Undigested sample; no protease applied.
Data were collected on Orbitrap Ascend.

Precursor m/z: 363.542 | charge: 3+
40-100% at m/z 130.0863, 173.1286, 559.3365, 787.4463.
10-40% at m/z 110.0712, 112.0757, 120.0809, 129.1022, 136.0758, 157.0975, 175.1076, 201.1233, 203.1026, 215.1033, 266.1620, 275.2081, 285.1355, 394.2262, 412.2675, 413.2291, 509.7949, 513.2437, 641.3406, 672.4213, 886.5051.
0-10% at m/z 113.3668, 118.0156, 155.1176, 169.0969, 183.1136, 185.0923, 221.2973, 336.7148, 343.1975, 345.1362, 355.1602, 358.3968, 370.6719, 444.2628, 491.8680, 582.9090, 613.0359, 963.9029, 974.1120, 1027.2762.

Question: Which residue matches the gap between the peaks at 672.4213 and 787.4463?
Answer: For a gap of 115.0250, the match is aspartate (D), with residue mass 115.0269.

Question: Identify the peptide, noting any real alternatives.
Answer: {"TTVDIFHKK": 0.99}

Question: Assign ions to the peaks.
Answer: 787.4463 [y6]; 173.1286 [int TV-CO]; 130.0863 [y1-NH3]; 559.3365 [y4]; 201.1233 [int TV]; 672.4213 [y5]; 394.2262 [y6²⁺]; 175.1076 [a2]; 412.2675 [y3]; 129.1022 [y1-H2O]; 110.0712 [imm. H]; 120.0809 [imm. F]; 285.1355 [int FH]; 266.1620 [int HK]; 275.2081 [y2]; 203.1026 [b2]; 513.2437 [int DIFH]; 413.2291 [int FHK]; 215.1033 [int VD]; 336.7148 [y5²⁺]; 183.1136 [int TV-H2O]; 185.0923 [b2-H2O]

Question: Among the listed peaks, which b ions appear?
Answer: b2.

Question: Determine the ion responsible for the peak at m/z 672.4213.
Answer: The signal at m/z 672.4213 corresponds to y5, namely the last 5 residues (IFHKK), charge 1+.